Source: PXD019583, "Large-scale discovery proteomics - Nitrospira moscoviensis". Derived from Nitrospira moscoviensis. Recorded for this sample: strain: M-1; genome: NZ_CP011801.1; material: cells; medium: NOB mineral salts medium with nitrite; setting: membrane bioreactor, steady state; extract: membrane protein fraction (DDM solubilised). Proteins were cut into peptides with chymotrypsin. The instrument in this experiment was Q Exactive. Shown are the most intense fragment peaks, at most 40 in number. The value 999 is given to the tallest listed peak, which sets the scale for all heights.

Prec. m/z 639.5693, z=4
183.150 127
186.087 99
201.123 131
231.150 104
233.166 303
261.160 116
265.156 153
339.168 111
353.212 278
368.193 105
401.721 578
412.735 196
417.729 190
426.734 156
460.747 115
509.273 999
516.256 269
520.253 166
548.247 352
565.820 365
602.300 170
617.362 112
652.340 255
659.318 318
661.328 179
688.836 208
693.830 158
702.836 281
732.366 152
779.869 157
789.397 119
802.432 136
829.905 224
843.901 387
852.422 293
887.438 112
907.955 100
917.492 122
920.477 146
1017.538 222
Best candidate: RFVGARN(+0.98)NDTANSPGQKQGSFGVF - 80% or RFVGARNN(+0.98)DTANSPGQKQGSFGVF - 5% or anything else - 15%
The site of the modification is ambiguous.
Protein: Putative Vitamin B12 transporter BtuB (NITMOv2_1830, A0A0K2GBC1); Neutral mass: 2554.248 Da
Ion assignments (best match): 401.721 b7^2, 843.901 b16^2, 659.318 b12^2, 852.422 y8-NH3, 702.836 b13^2, 516.256 b9^2, 602.300 b11^2, 520.253 b15^3, 693.830 b13-H2O^2, 779.869 b15^2, 265.156 y2, 802.432 b7, 907.955 b17^2